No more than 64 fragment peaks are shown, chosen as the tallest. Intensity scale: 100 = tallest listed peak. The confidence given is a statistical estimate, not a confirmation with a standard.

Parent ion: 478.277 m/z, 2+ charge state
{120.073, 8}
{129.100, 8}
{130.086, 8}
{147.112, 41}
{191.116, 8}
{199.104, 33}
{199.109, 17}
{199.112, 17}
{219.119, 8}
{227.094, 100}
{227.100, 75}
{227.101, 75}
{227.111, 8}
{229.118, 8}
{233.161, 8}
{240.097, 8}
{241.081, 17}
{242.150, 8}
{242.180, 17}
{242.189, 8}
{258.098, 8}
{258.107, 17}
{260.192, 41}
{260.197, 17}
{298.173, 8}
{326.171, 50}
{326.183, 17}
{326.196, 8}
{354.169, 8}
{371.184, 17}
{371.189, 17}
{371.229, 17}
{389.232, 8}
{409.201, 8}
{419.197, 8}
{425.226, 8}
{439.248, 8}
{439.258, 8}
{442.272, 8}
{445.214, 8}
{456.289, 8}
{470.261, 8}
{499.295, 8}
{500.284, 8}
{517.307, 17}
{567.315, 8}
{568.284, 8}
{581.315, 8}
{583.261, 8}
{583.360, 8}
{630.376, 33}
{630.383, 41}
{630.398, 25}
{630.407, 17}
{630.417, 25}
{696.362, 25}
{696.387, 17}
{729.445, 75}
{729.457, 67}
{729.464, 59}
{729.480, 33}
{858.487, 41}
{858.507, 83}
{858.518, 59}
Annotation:
147.112 → y1 +K
260.197 → y2 +L
517.307 → y4 +QE
630.383 → y5 +L
729.445 → y6 +V
858.487 → y7 +E
227.101 → b2 +PE
326.171 → b3 +V
439.258 → b4 +L
567.315 → b5 +Q
696.362 → b6 +E
130.086 → y1-NH3
371.229 → y3-H2O
499.295 → y4-H2O
199.109 → a2
298.173 → a3
371.189 → internal-LQE
470.261 → internal-EVLQ
Best match: PEVLQELK
ID confidence: 0.99
Elemental formula: C43H74N10O14
Backbone bonds with an ion: 7 of 7
From protein: Chlorophyll a-b binding protein, chloroplastic (lhcb5, Q9FEK6)
Protein positions: 225-232
Observed mass: 954.539 Da

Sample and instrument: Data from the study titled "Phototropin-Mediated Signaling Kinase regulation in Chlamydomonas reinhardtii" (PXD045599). The analysed material came from Chlamydomonas reinhardtii. enzyme=trypsin. Instrument used: TripleTOF 5600.